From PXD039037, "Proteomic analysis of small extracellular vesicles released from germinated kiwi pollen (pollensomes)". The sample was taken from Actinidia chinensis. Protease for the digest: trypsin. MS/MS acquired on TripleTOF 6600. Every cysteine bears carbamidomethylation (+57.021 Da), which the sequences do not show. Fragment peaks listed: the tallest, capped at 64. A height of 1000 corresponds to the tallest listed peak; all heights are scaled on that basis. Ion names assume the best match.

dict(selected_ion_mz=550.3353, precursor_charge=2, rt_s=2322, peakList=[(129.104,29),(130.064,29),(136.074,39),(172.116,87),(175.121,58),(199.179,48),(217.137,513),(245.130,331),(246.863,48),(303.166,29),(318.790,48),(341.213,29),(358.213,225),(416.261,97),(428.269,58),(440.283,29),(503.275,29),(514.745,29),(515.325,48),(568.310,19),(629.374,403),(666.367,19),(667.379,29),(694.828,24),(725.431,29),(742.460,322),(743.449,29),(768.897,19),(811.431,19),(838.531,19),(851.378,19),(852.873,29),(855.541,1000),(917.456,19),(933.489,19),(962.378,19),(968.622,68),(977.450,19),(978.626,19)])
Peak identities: y1 175.12 | y3 416.26 | y4 515.33 | y5 629.37 | y6 742.46 | y7 855.54 | y7²⁺ 428.27 | y8 968.62 | b2 245.13 | b3 358.21 | y6-NH3 725.43 | b5-NH3 568.31 | b6-NH3 667.38 | a2 217.14 | internal LLNV 440.28
Best candidate: MILLNVLQR
How sure: 99%
Molecular formula: C49H90N14O12S
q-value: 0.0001
Neutral mass: 1098.656 Da
Order not shown by the fragments: L7-Q8